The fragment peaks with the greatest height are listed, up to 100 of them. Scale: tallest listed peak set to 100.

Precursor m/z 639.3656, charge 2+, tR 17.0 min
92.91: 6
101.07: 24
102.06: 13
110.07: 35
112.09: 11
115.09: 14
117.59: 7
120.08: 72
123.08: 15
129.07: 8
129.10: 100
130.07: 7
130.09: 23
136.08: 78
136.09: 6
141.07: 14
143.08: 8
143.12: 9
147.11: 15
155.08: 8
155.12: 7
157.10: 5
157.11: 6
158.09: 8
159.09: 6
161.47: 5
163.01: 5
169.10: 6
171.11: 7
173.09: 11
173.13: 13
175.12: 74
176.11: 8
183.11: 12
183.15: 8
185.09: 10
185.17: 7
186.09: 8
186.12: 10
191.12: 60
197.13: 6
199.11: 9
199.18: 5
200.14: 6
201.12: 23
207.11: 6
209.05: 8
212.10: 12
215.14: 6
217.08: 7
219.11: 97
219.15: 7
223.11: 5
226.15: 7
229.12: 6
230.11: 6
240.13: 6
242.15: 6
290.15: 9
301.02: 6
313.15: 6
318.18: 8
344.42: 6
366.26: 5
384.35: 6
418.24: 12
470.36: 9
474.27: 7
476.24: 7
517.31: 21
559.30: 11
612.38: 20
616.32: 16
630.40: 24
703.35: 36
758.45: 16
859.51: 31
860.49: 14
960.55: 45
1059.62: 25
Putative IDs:
1. AFVTTQLVKDR (prob. 99%)
PTMs: none; Formula: C57H96N16O17; Mass error: +2.1 ppm; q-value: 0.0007; Measured neutral mass: 1276.717 Da
Peak annotations: 175.12 y1; 290.15 y2; 418.24 y3; 517.31 y4; 630.40 y5; 758.45 y6; 859.51 y7; 960.55 y8; 1059.62 y9; 219.11 b2; 318.18 b3; 860.49 b8; 157.11 y1-H2O; 158.09 y1-NH3; 612.38 y5-H2O; 191.12 a2; 173.13 int. VT-CO; 183.11 int. VT-H2O; 201.12 int. VT; 212.10 int. TQ-H2O; 230.11 int. TQ; 242.15 int. QL; 101.07 immonium Q; 112.09 immonium R-NH3; 120.08 immonium F

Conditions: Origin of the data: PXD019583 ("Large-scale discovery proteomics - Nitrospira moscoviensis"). The sample originates from Nitrospira moscoviensis. The sample: strain: M-1; genome: NZ_CP011801.1; material: cells; medium: NOB mineral salts medium with nitrite; setting: membrane bioreactor, steady state; extract: membrane protein fraction (DDM solubilised). The digest was prepared with trypsin. The measurements were made on Q Exactive.